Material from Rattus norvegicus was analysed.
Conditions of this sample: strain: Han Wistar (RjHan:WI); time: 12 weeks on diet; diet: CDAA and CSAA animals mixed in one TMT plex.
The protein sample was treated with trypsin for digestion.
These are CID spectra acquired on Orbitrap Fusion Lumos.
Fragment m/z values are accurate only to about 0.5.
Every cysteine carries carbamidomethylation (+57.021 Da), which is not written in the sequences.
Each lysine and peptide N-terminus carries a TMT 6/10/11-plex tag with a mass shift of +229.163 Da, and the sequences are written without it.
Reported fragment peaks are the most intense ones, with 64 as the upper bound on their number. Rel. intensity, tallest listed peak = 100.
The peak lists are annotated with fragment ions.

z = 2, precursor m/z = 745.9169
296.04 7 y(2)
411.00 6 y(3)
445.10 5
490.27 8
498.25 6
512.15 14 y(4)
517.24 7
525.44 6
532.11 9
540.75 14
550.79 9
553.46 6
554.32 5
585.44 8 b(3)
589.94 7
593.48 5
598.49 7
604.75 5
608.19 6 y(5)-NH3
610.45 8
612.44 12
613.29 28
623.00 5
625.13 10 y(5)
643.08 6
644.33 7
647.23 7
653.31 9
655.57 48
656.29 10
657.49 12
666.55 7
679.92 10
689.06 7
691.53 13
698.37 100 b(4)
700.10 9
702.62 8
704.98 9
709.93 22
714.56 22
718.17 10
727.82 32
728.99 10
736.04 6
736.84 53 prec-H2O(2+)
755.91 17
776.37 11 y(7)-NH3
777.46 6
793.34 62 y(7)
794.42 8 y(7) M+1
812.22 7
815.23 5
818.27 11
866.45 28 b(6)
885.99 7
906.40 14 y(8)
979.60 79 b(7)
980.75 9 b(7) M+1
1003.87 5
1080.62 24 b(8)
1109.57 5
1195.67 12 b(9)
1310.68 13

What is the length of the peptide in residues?
Peptide length = 11 residues.

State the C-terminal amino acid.
Tyrosine [Y].

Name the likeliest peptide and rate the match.
1. IELLPALTDNY - 99%

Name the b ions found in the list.
b3, b4, b6, b7, b8 and b9.

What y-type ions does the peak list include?
y2, y3, y4, y5, y7 and y8.